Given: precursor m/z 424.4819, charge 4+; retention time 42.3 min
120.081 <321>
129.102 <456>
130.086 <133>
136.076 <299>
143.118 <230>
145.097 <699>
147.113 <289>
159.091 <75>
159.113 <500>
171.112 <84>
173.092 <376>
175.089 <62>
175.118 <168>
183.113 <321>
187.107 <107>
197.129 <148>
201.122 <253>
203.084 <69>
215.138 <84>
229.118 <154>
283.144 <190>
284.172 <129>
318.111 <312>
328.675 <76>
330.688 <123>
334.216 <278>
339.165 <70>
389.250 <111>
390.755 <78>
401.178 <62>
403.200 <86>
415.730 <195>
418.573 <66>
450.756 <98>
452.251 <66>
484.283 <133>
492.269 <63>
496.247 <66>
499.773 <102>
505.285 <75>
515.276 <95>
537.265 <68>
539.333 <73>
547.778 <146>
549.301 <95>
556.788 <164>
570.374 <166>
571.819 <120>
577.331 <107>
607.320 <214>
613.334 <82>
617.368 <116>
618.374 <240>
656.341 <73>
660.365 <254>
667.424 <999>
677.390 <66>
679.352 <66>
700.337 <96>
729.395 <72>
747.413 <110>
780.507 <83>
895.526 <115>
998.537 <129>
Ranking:
* QVELIERDEVSLHK	probable, 90%
Modified residues: none
Elemental formula: C73H123N21O25
Monoisotopic mass: 1693.8999 Da
Error: -0.8 ppm
Backbone bonds with an ion: 6 of 13
Protein's organism: Mus musculus
Neutral mass: 1693.898 Da
Ion assignments:
129.102,y1-H2O
130.086,y1-NH3
147.113,y1
284.172,y2
339.165,b3-H2O
452.251,b4-H2O
484.283,y4
492.269,b8++
547.778,b9-H2O++
556.788,b9++
613.334,y10++

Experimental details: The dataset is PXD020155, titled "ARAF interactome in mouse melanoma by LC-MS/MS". Species of origin: Mus musculus. Sample details: strain: NRAS-mutated mouse melanoma cells; material: cultured melanoma cells; medium: HAM F-12 with 10% fetal bovine serum; extract: anti-ARAF immunoprecipitation, on-bead tryptic digest. Proteolytic enzyme: trypsin. Note that the data were acquired on Q Exactive HF-X with HCD fragmentation.